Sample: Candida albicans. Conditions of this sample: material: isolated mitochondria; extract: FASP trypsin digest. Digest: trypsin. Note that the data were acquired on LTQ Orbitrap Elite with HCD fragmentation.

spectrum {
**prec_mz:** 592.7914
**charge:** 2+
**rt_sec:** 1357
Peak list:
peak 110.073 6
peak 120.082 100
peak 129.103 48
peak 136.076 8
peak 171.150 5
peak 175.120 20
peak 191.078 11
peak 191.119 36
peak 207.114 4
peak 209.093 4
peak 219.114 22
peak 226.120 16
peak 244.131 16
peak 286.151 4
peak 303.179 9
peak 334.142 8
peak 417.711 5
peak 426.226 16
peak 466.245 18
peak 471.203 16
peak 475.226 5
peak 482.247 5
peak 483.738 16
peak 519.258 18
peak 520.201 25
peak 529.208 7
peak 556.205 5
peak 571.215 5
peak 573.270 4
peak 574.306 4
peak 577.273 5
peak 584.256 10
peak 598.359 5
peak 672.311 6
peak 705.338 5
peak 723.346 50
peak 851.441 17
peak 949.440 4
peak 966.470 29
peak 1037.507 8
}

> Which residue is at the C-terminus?
Residue: arginine (R).

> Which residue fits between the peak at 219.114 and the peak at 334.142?
gap=115.028; residue=aspartate (D); residue mass=115.027

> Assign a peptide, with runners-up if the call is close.
FADKEQYQR
How sure: 99%

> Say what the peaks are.
120.082 (Imm-F), 136.076 (Imm-Y), 175.120 (y1), 191.119 (a2), 219.114 (b2), 244.131 (internal DK), 286.151 (y2-NH3), 303.179 (y2), 334.142 (b3), 417.711 (y6-NH3++), 426.226 (y6++), 466.245 (y3), 475.226 (y7-NH3++), 483.738 (y7++), 519.258 (y8++), 573.270 (b5-H2O), 577.273 (y4-NH3), 705.338 (y5-H2O), 723.346 (y5), 851.441 (y6), 949.440 (y7-NH3), 966.470 (y7), 1037.507 (y8)

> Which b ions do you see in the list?
b2 and b3.